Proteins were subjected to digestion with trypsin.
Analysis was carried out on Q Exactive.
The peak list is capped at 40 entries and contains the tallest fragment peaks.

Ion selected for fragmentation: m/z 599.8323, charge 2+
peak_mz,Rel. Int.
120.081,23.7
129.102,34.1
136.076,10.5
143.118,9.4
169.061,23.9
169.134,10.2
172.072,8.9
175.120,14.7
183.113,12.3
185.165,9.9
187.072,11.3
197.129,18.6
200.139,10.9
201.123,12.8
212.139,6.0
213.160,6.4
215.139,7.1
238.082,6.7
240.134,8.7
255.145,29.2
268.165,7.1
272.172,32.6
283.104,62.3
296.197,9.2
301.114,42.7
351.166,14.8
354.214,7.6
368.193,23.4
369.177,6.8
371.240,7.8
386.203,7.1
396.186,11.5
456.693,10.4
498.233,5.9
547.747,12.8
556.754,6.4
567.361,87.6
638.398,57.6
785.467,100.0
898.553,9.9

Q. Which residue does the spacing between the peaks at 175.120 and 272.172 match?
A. Gap 97.052: proline (P), residue mass 97.053.

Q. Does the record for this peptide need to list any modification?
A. No modifications to list.

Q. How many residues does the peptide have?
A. Residues: 11.

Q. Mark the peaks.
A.
m/z 785.467: y7
m/z 567.361: y5
m/z 283.104: b3-H2O
m/z 638.398: y6
m/z 301.114: b3
m/z 272.172: y2
m/z 255.145: y2-NH3
m/z 169.061: b2-H2O
m/z 120.081: Imm-F
m/z 197.129: int(PV)
m/z 175.120: y1
m/z 396.186: b4-H2O
m/z 187.072: b2
m/z 169.134: int(PV-CO)
m/z 898.553: y8
m/z 296.197: int(PVV)
m/z 172.072: int(GN)
m/z 371.240: y3
m/z 354.214: y3-NH3
m/z 268.165: int(APV)

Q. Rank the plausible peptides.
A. EGNIFAPVVPR
Estimated probability: 99%
Close rivals: n/a

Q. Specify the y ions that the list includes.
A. y1, y2, y3, y5, y6, y7 and y8.

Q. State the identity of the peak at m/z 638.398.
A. m/z 638.398 is y6: the last 6 residues (APVVPR), charge 1+.

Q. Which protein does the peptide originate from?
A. non-chaperonin molecular chaperone ATPase (AA0117_g8627, A0A177DPM7, Alternaria alternata), residues 411 to 421 (other genes whose proteins hold it: 2).